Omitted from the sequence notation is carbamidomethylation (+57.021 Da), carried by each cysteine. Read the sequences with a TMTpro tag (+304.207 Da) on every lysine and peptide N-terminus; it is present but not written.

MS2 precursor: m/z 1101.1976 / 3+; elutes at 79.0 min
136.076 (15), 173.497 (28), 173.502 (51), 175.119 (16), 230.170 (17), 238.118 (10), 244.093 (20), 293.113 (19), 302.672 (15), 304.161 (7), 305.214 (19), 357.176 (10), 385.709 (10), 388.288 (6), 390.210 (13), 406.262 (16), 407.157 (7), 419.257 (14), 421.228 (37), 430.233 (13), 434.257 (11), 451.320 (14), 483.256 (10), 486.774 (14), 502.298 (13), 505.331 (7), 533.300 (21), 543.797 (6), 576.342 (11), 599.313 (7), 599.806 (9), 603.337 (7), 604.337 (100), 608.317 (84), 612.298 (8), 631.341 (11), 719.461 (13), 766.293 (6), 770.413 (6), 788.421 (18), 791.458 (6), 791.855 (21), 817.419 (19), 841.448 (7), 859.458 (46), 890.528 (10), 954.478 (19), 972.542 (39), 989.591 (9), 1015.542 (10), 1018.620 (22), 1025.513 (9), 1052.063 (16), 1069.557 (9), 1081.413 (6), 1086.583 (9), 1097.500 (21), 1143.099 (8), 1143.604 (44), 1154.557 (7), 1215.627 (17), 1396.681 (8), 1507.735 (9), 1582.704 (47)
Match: NNAPSALNEYEVLPNGCEAHWEVVER
Estimated confidence: 99%
Monoisotopic mass: 3300.5794 Da | Error: -2.6 ppm | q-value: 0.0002 | Taxon: Rattus norvegicus | Measured neutral mass: 3300.571 Da | Residues the ladder does not order: P4-S5, Y10-E11, V12-L13, P14-C17
Interpreted peaks: 604.337 = b3; 1582.704 = y13; 859.458 = b6; 972.542 = b7; 791.855 = y13(2+); 533.300 = b2; 244.093 = NE internal; 305.214 = intact tag; 293.113 = EY internal; 954.478 = y7; 817.419 = y6; 788.421 = b5; 1215.627 = b9; 175.119 = y1; 136.076 = Y immonium; 419.257 = b1; 502.298 = y4; 576.342 = a3; 631.341 = y5; 483.256 = PSALN internal; 357.176 = LNE internal; 1025.513 = y8; 1507.735 = b11; 1069.557 = b8-NH3; 1086.583 = b8; 612.298 = PSALNE internal; 304.161 = y2; 841.448 = b6-H2O; 407.157 = NEY internal; 1154.557 = y9; 770.413 = b5-H2O

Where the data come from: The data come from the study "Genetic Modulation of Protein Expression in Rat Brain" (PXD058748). Material from Rattus norvegicus was analysed. Proteolysis was carried out with trypsin. The measurements used Orbitrap Fusion as the mass spectrometer and HCD for fragmentation.